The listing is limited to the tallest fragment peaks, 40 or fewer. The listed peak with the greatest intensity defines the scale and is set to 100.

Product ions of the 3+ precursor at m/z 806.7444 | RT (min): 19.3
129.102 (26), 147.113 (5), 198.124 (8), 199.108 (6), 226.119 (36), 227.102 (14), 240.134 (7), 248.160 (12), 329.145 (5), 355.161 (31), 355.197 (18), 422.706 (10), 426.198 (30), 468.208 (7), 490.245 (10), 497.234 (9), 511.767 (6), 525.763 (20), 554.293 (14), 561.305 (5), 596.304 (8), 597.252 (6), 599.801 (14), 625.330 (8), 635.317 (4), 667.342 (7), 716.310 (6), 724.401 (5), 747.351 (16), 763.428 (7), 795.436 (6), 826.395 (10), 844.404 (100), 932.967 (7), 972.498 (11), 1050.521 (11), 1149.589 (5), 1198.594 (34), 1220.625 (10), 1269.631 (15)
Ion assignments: 147.113: y1, 248.160: y2, 747.351: y7, 844.404: y8, 422.706: y8++, 972.498: y9, 1198.594: y11, 599.801: y11++, 1269.631: y12, 635.317: y12++, 932.967: y18++, 226.119: b2, 355.161: b3, 426.198: b4, 554.293: b5, 490.245: b9++, 1050.521: b10, 525.763: b10++, 1149.589: b11, 1220.625: b12, 129.102: y1-H2O, 826.395: y8-H2O, 198.124: a2, 199.108: int PE-CO, 227.102: int PE, 329.145: int QEA, 355.197: int PEK, 468.208: int PPASD, 497.234: int PQEAA, 596.304: int PQEAAV, 597.252: int PPASDE
ID: PQEAKPQEAAVAPEKPPASDETK [near certain, 99%]
Mods: none
Chemical formula: C104H168N28O38
Monoisotopic mass: 2417.2074 Da
Explained intensity: 90%
Cleavages seen: 13 of 22
Organism: Homo sapiens

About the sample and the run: The sample originates from Homo sapiens. The sample: clinical group: histologically normal; time: fetal; material: ovary; extract: basic reversed-phase peptide fractionation; method: basic reversed-phase fractionation, LTQ Orbitrap Elite; fraction: 07. The fragmentation method was HCD.